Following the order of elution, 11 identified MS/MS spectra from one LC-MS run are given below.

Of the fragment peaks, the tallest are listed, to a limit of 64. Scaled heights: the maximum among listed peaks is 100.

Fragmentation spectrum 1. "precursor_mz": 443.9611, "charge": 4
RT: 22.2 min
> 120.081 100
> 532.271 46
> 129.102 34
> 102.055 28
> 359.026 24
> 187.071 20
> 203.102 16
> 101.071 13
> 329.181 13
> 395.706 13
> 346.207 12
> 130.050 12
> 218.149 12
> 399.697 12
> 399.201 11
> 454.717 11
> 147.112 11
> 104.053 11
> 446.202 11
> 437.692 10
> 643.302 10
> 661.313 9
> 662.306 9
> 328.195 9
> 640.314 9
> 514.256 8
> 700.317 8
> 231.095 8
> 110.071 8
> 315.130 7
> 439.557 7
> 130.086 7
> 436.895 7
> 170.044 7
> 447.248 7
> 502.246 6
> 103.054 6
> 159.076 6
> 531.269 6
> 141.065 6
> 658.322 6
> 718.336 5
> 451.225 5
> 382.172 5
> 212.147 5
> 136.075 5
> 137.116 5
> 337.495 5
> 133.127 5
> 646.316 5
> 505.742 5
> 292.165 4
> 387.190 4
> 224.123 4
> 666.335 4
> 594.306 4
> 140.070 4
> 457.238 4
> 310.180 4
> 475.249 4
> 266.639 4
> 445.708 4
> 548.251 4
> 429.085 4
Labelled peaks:
m/z 147.112: y1
m/z 218.149: y2
m/z 346.207: y3
m/z 475.249: y4
m/z 532.271: y5
m/z 266.639: y5 2+
m/z 661.313: y6
m/z 718.336: y7
m/z 292.165: b2
m/z 454.717: b7 2+
m/z 129.102: y1-H2O
m/z 130.086: y1-NH3
m/z 328.195: y3-H2O
m/z 329.181: y3-NH3
m/z 457.238: y4-H2O
m/z 514.256: y5-H2O
m/z 643.302: y6-H2O
m/z 700.317: y7-H2O
m/z 382.172: b6-NH3 2+
m/z 445.708: b7-H2O 2+
m/z 446.202: b7-NH3 2+
m/z 548.251: b9-NH3 2+
m/z 159.076: internal-GE-CO
m/z 187.071: internal-GE
m/z 315.130: internal-GEQ
m/z 101.071: immonium Q
m/z 102.055: immonium E
m/z 104.053: immonium M
m/z 120.081: immonium F
m/z 136.075: immonium Y
Assignment: KYKDMNQFGEGEQAK - 99%
Modifications: none
Matched intensity: 63%
Measured neutral mass: 1771.815 Da

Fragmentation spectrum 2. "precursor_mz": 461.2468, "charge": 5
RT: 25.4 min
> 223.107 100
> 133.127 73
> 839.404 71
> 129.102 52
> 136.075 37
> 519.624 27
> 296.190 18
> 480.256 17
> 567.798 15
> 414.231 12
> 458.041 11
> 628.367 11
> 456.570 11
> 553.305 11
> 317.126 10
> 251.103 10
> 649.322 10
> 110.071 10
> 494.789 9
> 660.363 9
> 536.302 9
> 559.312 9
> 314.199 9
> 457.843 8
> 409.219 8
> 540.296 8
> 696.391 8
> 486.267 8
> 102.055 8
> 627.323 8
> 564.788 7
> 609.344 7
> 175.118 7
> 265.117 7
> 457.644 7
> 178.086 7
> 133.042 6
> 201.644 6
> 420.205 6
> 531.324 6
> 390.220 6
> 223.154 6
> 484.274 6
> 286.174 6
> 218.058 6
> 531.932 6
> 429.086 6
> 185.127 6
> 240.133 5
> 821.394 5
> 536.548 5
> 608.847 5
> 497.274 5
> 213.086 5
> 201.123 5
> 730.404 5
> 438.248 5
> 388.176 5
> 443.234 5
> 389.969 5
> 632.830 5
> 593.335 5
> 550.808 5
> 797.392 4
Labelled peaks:
m/z 175.118: y1
m/z 201.644: y3 2+
m/z 531.324: y4
m/z 660.363: y5
m/z 438.248: y7 2+
m/z 494.789: y8 2+
m/z 559.312: y9 2+
m/z 608.847: y10 2+
m/z 730.404: y12 2+
m/z 519.624: y13 3+
m/z 553.305: y14 3+
m/z 218.058: b2
m/z 317.126: b3
m/z 133.042: a1
m/z 457.644: prec-H2O 5+
m/z 457.843: prec-NH3 5+
m/z 102.055: immonium E
m/z 458.041: prec-NH3 5+ 13C
m/z 609.344: y10 2+ 13C
Assignment: C(+57.02)GVAKETPDKVELSKEEVKR - 99%
Modifications: carbamidomethylation on C1
Matched intensity: 20%
Measured neutral mass: 2301.198 Da

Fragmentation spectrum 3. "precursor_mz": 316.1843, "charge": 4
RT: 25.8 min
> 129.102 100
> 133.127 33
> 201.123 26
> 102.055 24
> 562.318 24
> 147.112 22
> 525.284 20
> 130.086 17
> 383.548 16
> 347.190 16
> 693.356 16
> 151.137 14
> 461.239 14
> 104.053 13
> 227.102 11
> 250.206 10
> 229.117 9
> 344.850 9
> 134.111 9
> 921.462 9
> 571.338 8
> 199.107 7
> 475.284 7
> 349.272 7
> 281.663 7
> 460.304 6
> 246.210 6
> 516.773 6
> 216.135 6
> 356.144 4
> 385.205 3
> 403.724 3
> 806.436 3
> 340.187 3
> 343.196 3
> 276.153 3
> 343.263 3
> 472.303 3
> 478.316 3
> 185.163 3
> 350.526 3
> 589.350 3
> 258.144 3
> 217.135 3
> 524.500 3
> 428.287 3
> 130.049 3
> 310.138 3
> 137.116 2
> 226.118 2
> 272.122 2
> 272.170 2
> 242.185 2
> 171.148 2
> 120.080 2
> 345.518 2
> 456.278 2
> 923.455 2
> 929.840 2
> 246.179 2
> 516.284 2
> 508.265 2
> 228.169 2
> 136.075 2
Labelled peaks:
m/z 147.112: y1
m/z 276.153: y2
m/z 347.190: y3
m/z 475.284: y4
m/z 562.318: y5
m/z 281.663: y5 2+
m/z 693.356: y6
m/z 806.436: y7
m/z 403.724: y7 2+
m/z 921.462: y8
m/z 461.239: y8 2+
m/z 525.284: y9 2+
m/z 350.526: y9 3+
m/z 383.548: y10 3+
m/z 456.278: b4
m/z 129.102: y1-H2O
m/z 130.086: y1-NH3
m/z 258.144: y2-H2O
m/z 516.284: y9-H2O 2+
m/z 516.773: y9-NH3 2+
m/z 185.163: a2
m/z 428.287: a4
m/z 343.196: internal-VKD
m/z 102.055: immonium E
m/z 104.053: immonium M
Assignment: IVKDLMSKAEK - 99%
Modifications: none
Matched intensity: 60%
Measured neutral mass: 1260.708 Da

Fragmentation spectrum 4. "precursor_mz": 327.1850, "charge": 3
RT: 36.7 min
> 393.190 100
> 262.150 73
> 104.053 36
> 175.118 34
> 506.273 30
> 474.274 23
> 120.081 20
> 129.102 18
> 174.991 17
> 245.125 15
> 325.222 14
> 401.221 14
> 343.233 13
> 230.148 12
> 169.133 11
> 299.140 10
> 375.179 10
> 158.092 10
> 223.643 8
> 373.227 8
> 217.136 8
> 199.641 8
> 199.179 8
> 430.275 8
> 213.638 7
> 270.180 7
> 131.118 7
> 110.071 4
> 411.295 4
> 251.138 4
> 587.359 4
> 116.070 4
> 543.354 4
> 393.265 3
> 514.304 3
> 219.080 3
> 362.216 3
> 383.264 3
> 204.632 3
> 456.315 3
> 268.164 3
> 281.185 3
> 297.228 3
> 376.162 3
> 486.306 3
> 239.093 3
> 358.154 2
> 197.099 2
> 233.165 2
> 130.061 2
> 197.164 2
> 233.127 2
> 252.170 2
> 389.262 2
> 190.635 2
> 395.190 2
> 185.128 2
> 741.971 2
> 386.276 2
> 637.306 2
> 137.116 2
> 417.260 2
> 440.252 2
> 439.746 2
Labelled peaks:
m/z 175.118: y1
m/z 262.150: y2
m/z 393.190: y3
m/z 197.099: y3 2+
m/z 506.273: y4
m/z 637.306: y5
m/z 439.746: y7 2+
m/z 230.148: b2
m/z 343.233: b3
m/z 474.274: b4
m/z 587.359: b5
m/z 158.092: y1-NH3
m/z 245.125: y2-NH3
m/z 375.179: y3-H2O
m/z 376.162: y3-NH3
m/z 325.222: b3-H2O
m/z 219.080: internal-MS
m/z 373.227: internal-KLM
m/z 486.306: internal-KLML
m/z 104.053: immonium M
Assignment: TKLMLMSR - 99%
Modifications: none
Matched intensity: 63%
Measured neutral mass: 978.533 Da

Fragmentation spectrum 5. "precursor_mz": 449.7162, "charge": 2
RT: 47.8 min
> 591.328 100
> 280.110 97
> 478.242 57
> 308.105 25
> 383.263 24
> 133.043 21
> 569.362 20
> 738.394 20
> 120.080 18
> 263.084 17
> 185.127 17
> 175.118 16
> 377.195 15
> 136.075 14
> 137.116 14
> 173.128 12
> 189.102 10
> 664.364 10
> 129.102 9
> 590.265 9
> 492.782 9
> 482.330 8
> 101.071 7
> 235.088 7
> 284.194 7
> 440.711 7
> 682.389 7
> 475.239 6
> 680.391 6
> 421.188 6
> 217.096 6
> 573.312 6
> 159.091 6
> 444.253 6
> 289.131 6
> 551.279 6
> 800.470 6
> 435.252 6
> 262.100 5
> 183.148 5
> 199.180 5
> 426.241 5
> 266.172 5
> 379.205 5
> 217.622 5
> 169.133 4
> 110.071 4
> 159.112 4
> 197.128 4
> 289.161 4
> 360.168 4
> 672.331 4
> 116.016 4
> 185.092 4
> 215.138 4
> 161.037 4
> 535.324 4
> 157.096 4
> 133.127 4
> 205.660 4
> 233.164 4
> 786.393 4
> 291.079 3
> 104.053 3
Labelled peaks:
m/z 175.118: y1
m/z 377.195: y3
m/z 478.242: y4
m/z 591.328: y5
m/z 738.394: y6
m/z 308.105: b2
m/z 421.188: b3
m/z 289.131: y2-NH3
m/z 360.168: y3-NH3
m/z 573.312: y5-H2O
m/z 133.043: a1
m/z 280.110: a2
m/z 440.711: prec-H2O 2+
m/z 197.128: internal-LT-H2O
m/z 215.138: internal-LT
m/z 104.053: immonium M
m/z 120.080: immonium F
Assignment: C(+57.02)FLTAMR - 99%
Modifications: carbamidomethylation on C1
Matched intensity: 54%
Measured neutral mass: 897.418 Da

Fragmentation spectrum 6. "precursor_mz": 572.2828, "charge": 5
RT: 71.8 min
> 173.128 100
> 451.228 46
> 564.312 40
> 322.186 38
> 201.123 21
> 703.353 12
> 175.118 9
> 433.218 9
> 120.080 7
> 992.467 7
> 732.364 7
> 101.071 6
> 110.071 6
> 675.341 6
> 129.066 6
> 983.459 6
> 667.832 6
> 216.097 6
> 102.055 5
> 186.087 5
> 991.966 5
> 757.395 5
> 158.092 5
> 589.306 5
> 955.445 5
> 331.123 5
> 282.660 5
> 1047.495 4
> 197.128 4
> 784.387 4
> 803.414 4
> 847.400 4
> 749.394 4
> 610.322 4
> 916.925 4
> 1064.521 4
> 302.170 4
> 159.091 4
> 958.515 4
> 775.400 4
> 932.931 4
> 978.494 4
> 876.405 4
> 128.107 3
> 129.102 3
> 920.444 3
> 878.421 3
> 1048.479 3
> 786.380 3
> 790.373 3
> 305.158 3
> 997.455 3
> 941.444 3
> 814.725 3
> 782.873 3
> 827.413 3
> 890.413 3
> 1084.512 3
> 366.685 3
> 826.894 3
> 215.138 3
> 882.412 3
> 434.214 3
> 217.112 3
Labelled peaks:
m/z 175.118: y1
m/z 322.186: y2
m/z 451.228: y3
m/z 564.312: y4
m/z 282.660: y4 2+
m/z 749.394: y6
m/z 814.725: y20 3+
m/z 201.123: b2
m/z 302.170: b3
m/z 158.092: y1-NH3
m/z 305.158: y2-NH3
m/z 433.218: y3-H2O
m/z 217.112: y3-H2O 2+
m/z 675.341: y5-NH3
m/z 732.364: y6-NH3
m/z 366.685: y6-NH3 2+
m/z 173.128: a2
m/z 186.087: internal-GQ
m/z 197.128: internal-LT-H2O
m/z 215.138: internal-LT
m/z 216.097: internal-TN
m/z 331.123: internal-TND
m/z 101.071: immonium Q
m/z 102.055: immonium E
m/z 110.071: immonium H
m/z 120.080: immonium F
m/z 159.091: immonium W
Assignment: SLTNDWEDHLAVKHFSVEGQLEFR - 90%
Modifications: none
Matched intensity: 70%
Measured neutral mass: 2856.378 Da

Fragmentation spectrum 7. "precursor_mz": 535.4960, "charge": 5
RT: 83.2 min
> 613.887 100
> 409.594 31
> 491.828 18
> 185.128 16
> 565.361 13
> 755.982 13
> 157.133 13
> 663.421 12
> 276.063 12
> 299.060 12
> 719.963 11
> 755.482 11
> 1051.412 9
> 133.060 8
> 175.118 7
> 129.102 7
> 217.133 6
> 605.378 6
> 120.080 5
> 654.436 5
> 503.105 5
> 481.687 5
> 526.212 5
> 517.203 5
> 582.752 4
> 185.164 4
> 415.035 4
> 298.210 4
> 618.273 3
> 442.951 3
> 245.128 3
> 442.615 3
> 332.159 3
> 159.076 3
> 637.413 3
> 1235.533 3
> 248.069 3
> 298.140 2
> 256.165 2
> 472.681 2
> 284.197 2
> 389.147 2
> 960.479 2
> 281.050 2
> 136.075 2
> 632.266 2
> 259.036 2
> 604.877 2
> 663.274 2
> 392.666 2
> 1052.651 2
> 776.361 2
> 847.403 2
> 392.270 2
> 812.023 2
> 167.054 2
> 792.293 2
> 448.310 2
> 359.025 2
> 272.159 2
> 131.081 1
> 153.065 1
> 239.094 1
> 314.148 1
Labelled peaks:
m/z 175.118: y1
m/z 654.436: y5
m/z 448.310: y7 2+
m/z 491.828: y8 2+
m/z 565.361: y9 2+
m/z 613.887: y10 2+
m/z 409.594: y10 3+
m/z 663.421: y11 2+
m/z 442.615: y11 3+
m/z 719.963: y12 2+
m/z 755.482: y13 2+
m/z 812.023: y14 2+
m/z 276.063: b2
m/z 389.147: b3
m/z 632.266: b5
m/z 792.293: b6
m/z 1051.412: b9
m/z 526.212: b9 2+
m/z 582.752: b10 2+
m/z 1235.533: b11
m/z 618.273: b11 2+
m/z 637.413: y5-NH3
m/z 604.877: y10-H2O 2+
m/z 605.378: y10-NH3 2+
m/z 481.687: b8-H2O 2+
m/z 517.203: b9-H2O 2+
m/z 248.069: a2
m/z 131.081: internal-SA-CO
m/z 157.133: internal-AL-CO
m/z 159.076: internal-SA
m/z 185.128: internal-AL
m/z 217.133: internal-PF-CO
m/z 245.128: internal-PF
m/z 256.165: internal-ALA
m/z 272.159: internal-SAL
m/z 284.197: internal-ALV
m/z 298.210: internal-LAL
m/z 314.148: internal-PFS-H2O
m/z 332.159: internal-PFS
m/z 120.080: immonium F
m/z 442.951: y11 3+ 13C
m/z 755.982: y13 2+ 13C
Assignment: DC(+57.02)IKDC(+57.02)TSALALVPFSIKPLLRR - 99%
Modifications: carbamidomethylation on C2 and carbamidomethylation on C6
Matched intensity: 84%
Measured neutral mass: 2672.444 Da

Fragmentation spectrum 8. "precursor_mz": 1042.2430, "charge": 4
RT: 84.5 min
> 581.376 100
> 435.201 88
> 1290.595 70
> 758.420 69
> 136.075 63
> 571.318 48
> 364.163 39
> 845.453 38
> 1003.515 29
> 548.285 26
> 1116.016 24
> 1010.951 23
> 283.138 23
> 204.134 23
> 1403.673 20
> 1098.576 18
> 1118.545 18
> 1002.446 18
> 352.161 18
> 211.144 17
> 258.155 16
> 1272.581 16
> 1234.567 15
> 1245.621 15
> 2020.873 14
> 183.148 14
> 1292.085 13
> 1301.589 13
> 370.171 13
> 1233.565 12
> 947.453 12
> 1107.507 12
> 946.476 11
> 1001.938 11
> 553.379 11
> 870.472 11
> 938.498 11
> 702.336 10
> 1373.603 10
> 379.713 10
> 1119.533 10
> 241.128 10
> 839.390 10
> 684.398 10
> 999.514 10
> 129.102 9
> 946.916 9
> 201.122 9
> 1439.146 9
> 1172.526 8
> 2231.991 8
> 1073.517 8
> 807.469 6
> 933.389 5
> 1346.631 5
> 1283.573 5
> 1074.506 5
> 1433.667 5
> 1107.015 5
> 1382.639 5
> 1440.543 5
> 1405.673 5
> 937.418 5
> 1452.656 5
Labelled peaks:
m/z 204.134: y2
m/z 364.163: y3
m/z 435.201: y4
m/z 548.285: y5
m/z 758.420: y7
m/z 379.713: y7 2+
m/z 845.453: y8
m/z 1003.515: y10
m/z 1118.545: y11
m/z 1233.565: y12
m/z 1290.595: y13
m/z 1403.673: y14
m/z 702.336: y14 2+
m/z 1073.517: y21 2+
m/z 258.155: b2
m/z 581.376: b5
m/z 807.469: b7
m/z 938.498: b8
m/z 1245.621: b10
m/z 1346.631: b11
m/z 1433.667: b12
m/z 2020.873: b18
m/z 1010.951: b18 2+
m/z 1116.016: b20 2+
m/z 129.102: y1-H2O
m/z 1272.581: y13-H2O
m/z 1301.589: y25-NH3 2+
m/z 1452.656: y29-NH3 2+
m/z 241.128: b2-NH3
m/z 937.418: b17-H2O 2+
m/z 1001.938: b18-H2O 2+
m/z 1002.446: b18-NH3 2+
m/z 1107.015: b20-H2O 2+
m/z 1107.507: b20-NH3 2+
m/z 1292.085: b24-NH3 2+
m/z 1373.603: b25-NH3 2+
m/z 553.379: a5
m/z 183.148: internal-PL-CO
m/z 211.144: internal-PL
m/z 283.138: internal-PAN
m/z 370.171: internal-PANS
m/z 136.075: immonium Y
m/z 1234.567: y12 13C
Assignment: TRPLIPEMC(+57.02)FTSGGENTEPLPANSYIGDDGTSPLIAC(+57.02)GK - 99%
Modifications: carbamidomethylation on C9 and carbamidomethylation on C37
Matched intensity: 81%
Measured neutral mass: 4164.943 Da

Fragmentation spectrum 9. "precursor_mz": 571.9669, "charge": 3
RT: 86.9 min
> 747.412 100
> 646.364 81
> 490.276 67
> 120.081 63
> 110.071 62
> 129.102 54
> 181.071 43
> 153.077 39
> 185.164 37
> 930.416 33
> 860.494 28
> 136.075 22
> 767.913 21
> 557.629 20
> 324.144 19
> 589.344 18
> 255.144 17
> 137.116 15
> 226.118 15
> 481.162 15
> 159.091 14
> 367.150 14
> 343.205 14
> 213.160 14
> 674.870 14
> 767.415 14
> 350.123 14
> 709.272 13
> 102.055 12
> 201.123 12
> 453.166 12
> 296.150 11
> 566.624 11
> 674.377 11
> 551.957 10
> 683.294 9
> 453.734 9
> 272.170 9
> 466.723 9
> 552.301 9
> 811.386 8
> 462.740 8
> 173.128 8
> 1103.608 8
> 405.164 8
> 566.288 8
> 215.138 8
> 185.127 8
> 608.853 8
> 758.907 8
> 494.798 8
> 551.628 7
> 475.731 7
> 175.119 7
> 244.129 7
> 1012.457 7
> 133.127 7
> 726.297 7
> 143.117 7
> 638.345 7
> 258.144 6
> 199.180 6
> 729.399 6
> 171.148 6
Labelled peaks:
m/z 175.119: y1
m/z 272.170: y2
m/z 343.205: y3
m/z 490.276: y4
m/z 589.344: y5
m/z 646.364: y6
m/z 747.412: y7
m/z 860.494: y8
m/z 494.798: y9 2+
m/z 1103.608: y10
m/z 608.853: y11 2+
m/z 674.377: y12 2+
m/z 767.415: y13 2+
m/z 181.071: b1
m/z 367.150: b2
m/z 726.297: b5
m/z 255.144: y2-NH3
m/z 729.399: y7-H2O
m/z 758.907: y13-NH3 2+
m/z 475.731: b7-NH3 2+
m/z 153.077: a1
m/z 566.288: prec-NH3 3+
m/z 215.138: internal-LT
m/z 244.129: internal-DK
m/z 258.144: internal-TGV
m/z 110.071: immonium H
m/z 120.081: immonium F
m/z 159.091: immonium W
m/z 566.624: prec-NH3 3+ 13C
m/z 767.913: y13 2+ 13C
Assignment: (+43.01)-HWMLDKLTGVFAPR - 99%
Modifications: carbamylation on the N-terminus
Matched intensity: 60%
Measured neutral mass: 1712.879 Da

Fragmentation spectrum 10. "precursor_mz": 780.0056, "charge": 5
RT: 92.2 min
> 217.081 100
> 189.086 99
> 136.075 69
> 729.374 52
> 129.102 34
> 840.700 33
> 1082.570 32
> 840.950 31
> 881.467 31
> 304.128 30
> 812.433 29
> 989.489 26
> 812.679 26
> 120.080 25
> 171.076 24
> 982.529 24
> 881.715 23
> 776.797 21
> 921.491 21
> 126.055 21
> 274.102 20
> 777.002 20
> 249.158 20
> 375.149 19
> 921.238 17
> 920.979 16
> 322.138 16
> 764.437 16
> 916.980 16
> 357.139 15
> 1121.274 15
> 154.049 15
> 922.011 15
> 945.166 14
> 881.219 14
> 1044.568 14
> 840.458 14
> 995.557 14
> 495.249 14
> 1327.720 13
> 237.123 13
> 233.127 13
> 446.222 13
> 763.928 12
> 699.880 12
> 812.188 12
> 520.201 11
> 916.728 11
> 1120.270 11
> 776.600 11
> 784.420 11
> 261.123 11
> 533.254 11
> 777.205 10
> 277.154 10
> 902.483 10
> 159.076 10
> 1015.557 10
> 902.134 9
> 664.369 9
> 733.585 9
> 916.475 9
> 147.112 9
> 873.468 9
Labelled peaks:
m/z 147.112: y1
m/z 446.222: y4
m/z 533.254: y5
m/z 729.374: y7
m/z 989.489: y9
m/z 495.249: y9 2+
m/z 1327.720: y12
m/z 664.369: y12 2+
m/z 699.880: y13 2+
m/z 763.928: y14 2+
m/z 982.529: y26 3+
m/z 1082.570: y29 3+
m/z 1120.270: y30 3+
m/z 217.081: b2
m/z 274.102: b3
m/z 375.149: b4
m/z 129.102: y1-H2O
m/z 357.139: b4-H2O
m/z 520.201: b5-H2O
m/z 189.086: a2
m/z 776.600: prec-NH3 5+
m/z 159.076: internal-GT
m/z 233.127: internal-PY-CO
m/z 249.158: internal-YL-CO
m/z 261.123: internal-PY
m/z 277.154: internal-YL
m/z 304.128: internal-GTY-H2O
m/z 322.138: internal-GTY
m/z 120.080: immonium F
m/z 136.075: immonium Y
m/z 776.797: prec-NH3 5+ 13C
m/z 777.002: prec-NH3 5+ 13C2
m/z 777.205: prec-NH3 5+ 13C3
Assignment: SEGTYLNSVIESHTEFIFTTIKAPLKPYPVSPSDK - 90%
Modifications: none
Matched intensity: 61%
Measured neutral mass: 3894.992 Da

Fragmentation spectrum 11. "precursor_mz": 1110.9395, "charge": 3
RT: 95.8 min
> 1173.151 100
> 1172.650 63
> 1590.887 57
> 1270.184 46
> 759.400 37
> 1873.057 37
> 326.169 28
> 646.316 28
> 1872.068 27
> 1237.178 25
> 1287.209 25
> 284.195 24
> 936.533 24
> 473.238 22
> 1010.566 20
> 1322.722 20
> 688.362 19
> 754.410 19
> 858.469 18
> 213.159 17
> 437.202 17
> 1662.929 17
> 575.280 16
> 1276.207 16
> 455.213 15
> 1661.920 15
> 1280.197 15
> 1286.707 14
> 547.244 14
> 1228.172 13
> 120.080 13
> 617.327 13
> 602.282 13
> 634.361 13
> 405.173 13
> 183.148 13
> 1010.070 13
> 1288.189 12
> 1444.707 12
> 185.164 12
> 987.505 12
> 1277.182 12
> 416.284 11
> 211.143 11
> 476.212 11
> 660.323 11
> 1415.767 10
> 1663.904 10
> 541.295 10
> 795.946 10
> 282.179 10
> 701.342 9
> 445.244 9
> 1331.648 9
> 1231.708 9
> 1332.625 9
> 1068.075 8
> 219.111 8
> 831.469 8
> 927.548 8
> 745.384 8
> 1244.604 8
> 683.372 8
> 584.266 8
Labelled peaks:
m/z 416.284: y4
m/z 1231.708: y12
m/z 1590.887: y15
m/z 795.946: y15 2+
m/z 1661.920: y16
m/z 831.469: y16 2+
m/z 1872.068: y18
m/z 936.533: y18 2+
m/z 1010.070: y19 2+
m/z 1172.650: y22 2+
m/z 1237.178: y23 2+
m/z 1286.707: y24 2+
m/z 213.159: b2
m/z 284.195: b3
m/z 617.327: b6
m/z 688.362: b7
m/z 759.400: b8
m/z 858.469: b9
m/z 987.505: b10
m/z 1228.172: y23-H2O 2+
m/z 185.164: a2
m/z 282.179: internal-PIA
m/z 326.169: internal-VEP
m/z 405.173: internal-AFAD
m/z 455.213: internal-EPID
m/z 473.238: internal-PIDF
m/z 683.372: internal-PIDFPI
m/z 120.080: immonium F
m/z 1010.566: y19 2+ 13C
m/z 1173.151: y22 2+ 13C
m/z 1287.209: y24 2+ 13C
m/z 1662.929: y16 13C
m/z 1873.057: y18 13C
Assignment: IVAFADAAVEPIDFPIAPVYAASMVLKDVGLK - 90%
Modifications: none
Matched intensity: 64%
Measured neutral mass: 3329.797 Da

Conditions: Derived from Homo sapiens. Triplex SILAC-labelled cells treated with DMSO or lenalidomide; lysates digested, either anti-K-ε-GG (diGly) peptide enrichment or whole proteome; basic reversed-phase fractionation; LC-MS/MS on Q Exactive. Sample conditions: extract: whole proteome; method: triplex SILAC (light/medium/heavy), basic reversed-phase fractionation, Q Exactive; silac mix: light lenalidomide 1 uM, medium lenalidomide 10 uM, heavy DMSO; fraction: 12. Protease used: trypsin. MS/MS fragmentation: HCD.